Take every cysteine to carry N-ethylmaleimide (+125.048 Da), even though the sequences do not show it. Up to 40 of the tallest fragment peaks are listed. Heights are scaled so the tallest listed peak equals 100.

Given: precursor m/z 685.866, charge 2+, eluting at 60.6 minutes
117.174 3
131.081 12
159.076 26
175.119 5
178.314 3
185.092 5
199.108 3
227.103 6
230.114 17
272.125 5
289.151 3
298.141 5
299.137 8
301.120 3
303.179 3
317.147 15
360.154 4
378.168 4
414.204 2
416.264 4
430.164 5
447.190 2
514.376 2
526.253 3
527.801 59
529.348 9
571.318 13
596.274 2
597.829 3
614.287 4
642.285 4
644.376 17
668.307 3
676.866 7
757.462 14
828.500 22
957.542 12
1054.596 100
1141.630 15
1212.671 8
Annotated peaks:
131.081 a2
159.076 b2
175.119 y1
185.092 SP internal
199.108 PE-CO internal
227.103 PE internal
230.114 b3
289.151 a4
298.141 PEA internal
299.137 b4-H2O
303.179 y2
317.147 b4
414.204 b5
416.264 y3
526.253 PEAID internal
527.801 y9^2
529.348 y4
571.318 y10^2
596.274 b7-H2O
597.829 y11-H2O^2
614.287 b7
644.376 y5
676.866 p-H2O^2
757.462 y6
828.500 y7
957.542 y8
1054.596 y9
1141.630 y10
1212.671 y11
Leading candidate: SAASPEAIDLLQR, firm
Chemical formula: C58H99N17O21
Specificity: one end was not made by the enzyme
Residues whose order the peaks leave open: S1-A2

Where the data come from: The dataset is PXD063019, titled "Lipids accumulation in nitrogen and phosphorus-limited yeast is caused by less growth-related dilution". Species listed for the study: Yarrowia lipolytica and Rhodotorula toruloides. Experimental condition: strain: IFO0880; material: cells; method: label-free data-dependent acquisition, Orbitrap Fusion Lumos. Peptides were produced with trypsin as the protease. Dissociation method: HCD.